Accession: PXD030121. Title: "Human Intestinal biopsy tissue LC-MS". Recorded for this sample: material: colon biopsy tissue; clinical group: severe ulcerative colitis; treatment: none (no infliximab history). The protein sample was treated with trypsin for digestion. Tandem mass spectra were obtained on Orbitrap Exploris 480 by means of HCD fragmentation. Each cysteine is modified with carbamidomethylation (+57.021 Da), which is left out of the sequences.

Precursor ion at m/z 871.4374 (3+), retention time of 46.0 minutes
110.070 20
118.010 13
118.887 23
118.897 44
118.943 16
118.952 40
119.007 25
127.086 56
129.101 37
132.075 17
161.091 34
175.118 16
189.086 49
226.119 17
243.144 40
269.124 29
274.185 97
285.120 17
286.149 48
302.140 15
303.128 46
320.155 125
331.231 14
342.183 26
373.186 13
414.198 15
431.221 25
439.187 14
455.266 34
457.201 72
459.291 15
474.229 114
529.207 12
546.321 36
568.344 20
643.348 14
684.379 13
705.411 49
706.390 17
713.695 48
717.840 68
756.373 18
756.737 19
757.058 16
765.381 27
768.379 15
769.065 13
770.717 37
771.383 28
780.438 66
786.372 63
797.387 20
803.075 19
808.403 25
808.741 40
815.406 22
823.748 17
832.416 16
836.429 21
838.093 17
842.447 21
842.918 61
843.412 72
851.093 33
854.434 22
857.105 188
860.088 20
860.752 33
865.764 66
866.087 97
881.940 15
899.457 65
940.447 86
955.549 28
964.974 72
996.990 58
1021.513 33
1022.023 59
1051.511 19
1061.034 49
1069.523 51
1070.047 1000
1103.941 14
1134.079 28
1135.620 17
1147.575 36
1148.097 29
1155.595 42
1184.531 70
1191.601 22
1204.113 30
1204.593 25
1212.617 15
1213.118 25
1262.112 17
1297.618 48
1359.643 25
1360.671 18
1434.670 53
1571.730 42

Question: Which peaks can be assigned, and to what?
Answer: 331.23 [y3+], 459.29 [y4+], 546.32 [y5+], 780.44 [y7+], 1069.52 [y9+], 1184.53 [y10+], 1297.62 [y11+], 1434.67 [y12+], 717.84 [y12++], 1571.73 [y13+], 786.37 [y13++], 842.92 [y14++], 899.46 [y15++], 964.97 [y16++], 1021.51 [y17++], 1070.05 [y18++], 1155.60 [y19++], 1212.62 [y20++], 808.74 [y20+++], 189.09 [b2+], 303.13 [b3+], 474.23 [b4+], 286.15 [b5++], 815.41 [b7+], 129.10 [y1-H2O+], 1051.51 [y9-H2O+], 1061.03 [y18-H2O++], 1204.11 [y20-NH3++], 285.12 [b3-H2O+], 457.20 [b4-NH3+], 797.39 [b7-H2O+], 161.09 [a2+], 865.76 [precursor-NH3+++], 342.18 [int PLM], 455.27 [int PLMI], 705.41 [int PLMIIH], 110.07 [immonium H], 843.41 [y14++ 13C], 1022.02 [y17++ 13C], 1213.12 [y20++ 13C]

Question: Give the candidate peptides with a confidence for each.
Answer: TSNK[+43.0058]PLMIIHHLDECPHSQALK, 90%